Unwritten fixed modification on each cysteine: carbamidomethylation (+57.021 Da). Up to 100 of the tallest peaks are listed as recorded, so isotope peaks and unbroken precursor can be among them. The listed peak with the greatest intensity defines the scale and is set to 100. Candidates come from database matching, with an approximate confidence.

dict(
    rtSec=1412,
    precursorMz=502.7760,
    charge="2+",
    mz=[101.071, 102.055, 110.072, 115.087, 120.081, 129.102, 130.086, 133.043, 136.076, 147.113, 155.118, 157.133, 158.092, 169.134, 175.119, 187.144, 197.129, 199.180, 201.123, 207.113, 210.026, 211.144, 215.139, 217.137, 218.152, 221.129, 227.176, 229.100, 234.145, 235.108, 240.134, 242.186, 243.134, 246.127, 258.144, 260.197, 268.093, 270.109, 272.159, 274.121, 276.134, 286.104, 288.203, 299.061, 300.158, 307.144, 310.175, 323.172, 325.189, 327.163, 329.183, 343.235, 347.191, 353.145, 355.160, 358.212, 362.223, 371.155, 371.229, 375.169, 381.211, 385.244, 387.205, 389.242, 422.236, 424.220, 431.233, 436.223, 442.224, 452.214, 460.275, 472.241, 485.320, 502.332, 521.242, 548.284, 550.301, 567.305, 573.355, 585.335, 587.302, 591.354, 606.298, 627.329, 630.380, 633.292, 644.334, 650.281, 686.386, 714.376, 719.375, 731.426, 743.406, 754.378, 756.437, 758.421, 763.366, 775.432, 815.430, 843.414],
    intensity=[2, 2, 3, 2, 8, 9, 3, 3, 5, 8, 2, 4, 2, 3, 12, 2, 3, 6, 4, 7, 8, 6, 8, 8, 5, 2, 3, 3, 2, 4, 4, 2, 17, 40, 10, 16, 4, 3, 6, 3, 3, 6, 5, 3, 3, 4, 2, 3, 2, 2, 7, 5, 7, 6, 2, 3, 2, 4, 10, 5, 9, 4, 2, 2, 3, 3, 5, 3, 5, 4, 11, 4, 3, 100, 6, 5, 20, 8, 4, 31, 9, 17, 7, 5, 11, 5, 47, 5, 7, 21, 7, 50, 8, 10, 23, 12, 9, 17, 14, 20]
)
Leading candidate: CLTGLIEAK (confidence 99%)
Calculated monoisotopic mass: 1003.5372 Da; Intensity explained: 21%; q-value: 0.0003; Neutral mass: 1003.537 Da; Order not shown by the fragments: C1-L2
Ions assigned: 102.055 (imm E), 129.102 (y1-H2O), 130.086 (y1-NH3), 133.043 (a1), 147.113 (y1), 201.123 (y2-NH3), 218.152 (y2), 246.127 (a2), 272.159 (internal-LTG), 274.121 (b2), 329.183 (y3-H2O), 347.191 (y3), 375.169 (b3), 385.244 (internal-LTGL), 460.275 (y4), 573.355 (y5), 630.380 (y6), 731.426 (y7)

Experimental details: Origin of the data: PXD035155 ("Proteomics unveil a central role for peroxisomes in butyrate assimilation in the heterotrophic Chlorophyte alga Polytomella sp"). The sample comes from Polytomella sp. SAG 198.80. The study asks which metabolic pathways let the non-photosynthetic green alga Polytomella sp. assimilate butyrate, a volatile fatty acid found in dark fermentation effluents. Cells were grown on acetate or butyrate at 1 gC/L, sampled in exponential phase and compared by label-free quantitative proteomics, with three biological replicates per carbon source. Sample details: strain: SAG 198.80; material: cells; medium: HBP medium with butyrate (1 gC/L); time: exponential growth phase. Proteins were subjected to digestion with trypsin. The instrument in this experiment was Q Exactive HF.